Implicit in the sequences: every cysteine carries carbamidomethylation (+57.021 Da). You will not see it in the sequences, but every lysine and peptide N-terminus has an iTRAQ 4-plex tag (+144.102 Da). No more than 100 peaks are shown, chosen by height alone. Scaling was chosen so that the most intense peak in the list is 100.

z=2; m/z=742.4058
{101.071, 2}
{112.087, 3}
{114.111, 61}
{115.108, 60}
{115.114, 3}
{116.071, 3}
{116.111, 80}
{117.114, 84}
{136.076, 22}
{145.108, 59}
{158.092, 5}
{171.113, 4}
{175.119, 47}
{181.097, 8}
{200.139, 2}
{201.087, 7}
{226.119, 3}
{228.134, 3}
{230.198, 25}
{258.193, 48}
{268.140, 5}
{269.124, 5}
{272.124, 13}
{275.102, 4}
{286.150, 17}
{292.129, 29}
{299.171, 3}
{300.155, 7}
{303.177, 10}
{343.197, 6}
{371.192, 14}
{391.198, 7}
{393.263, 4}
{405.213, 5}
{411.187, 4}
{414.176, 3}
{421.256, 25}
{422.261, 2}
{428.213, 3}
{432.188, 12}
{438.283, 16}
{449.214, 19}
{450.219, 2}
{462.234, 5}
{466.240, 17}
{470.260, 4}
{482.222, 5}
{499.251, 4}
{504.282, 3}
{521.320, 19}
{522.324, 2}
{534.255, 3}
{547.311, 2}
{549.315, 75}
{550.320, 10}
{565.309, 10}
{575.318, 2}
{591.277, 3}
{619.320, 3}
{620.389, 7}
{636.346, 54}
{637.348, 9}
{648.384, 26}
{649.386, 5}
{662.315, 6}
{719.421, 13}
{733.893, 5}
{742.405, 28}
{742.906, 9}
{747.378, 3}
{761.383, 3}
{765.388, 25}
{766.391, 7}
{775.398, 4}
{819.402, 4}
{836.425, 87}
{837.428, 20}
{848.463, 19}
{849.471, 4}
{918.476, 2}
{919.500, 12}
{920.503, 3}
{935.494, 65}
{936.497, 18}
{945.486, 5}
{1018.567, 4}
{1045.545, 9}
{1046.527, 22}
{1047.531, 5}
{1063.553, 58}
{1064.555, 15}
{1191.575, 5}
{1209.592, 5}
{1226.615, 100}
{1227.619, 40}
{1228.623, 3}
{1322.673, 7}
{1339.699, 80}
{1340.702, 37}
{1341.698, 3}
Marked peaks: 175.119 y1 +R, 303.177 y2 +Q, 466.240 y3 +Y, 565.309 y4 +V, 636.346 y5 +A, 765.388 y6 +E, 836.425 y7 +A, 935.494 y8 +V, 1063.553 y9 +Q, 1226.615 y10 +Y, 258.193 b1 +L, 421.256 b2 +Y, 549.315 b3 +Q, 648.384 b4 +V, 719.421 b5 +A, 848.463 b6 +E, 919.500 b7 +A, 1018.567 b8 +V, 158.092 y1-17, 286.150 y2-17, 449.214 y3-17, 619.320 y5-17, 747.378 y6-18, 819.402 y7-17, 918.476 y8-17, 1045.545 y9-18, 1046.527 y9-17, 1209.592 y10-17, 230.198 a1, 393.263 a2, 521.320 a3, 620.389 a4, 733.893 precursor-17^2, 742.405 precursor^2, 171.113 VA internal, 200.139 QV-28 internal, 201.087 AE internal, 228.134 QV internal, 272.124 AEA internal, 292.129 YQ internal, 299.171 QVA internal, 300.155 VAE internal, 371.192 VAEA internal, 391.198 YQV internal, 428.213 QVAE internal, 462.234 YQVA internal, 101.071 immonium Q, 112.087 immonium R-17, 136.076 immonium Y, 145.108 cleaved tag, 114.111 reporter ion, 115.108 reporter ion, 115.114 reporter ion, 116.111 reporter ion, 117.114 reporter ion, 422.261 b2 isotope, 450.219 y3-17 isotope, 522.324 a3 isotope, 550.320 b3 isotope, 637.348 y5 isotope, 649.386 b4 isotope, 742.906 precursor^2 isotope, 766.391 y6 isotope, 837.428 y7 isotope, 849.471 b6 isotope, 920.503 b7 isotope, 936.497 y8 isotope, 1047.531 y9-17 isotope, 1064.555 y9 isotope, 1227.619 y10 isotope, 1228.623 y10 2nd isotope
Peptide matches:
1) LYQVAEAVYQR: firm
PTMs: only the fixed ones; Formula: C65[13C]3H106N17[15N]O19; Theoretical neutral mass: 1482.7953 Da; Mass error: +1.2 ppm; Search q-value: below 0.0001; Protein match: Izumo sperm-egg fusion protein 4 (Izumo4, D3Z690); Location: 86-96; Observed mass: 1482.797 Da

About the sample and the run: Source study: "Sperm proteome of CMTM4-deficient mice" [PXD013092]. Material from Mus musculus was analysed. Sample details: material: sperm; itraq mix: Cmtm4 knockout and wild type. The protein sample was treated with trypsin for digestion. Instrument used: Q Exactive.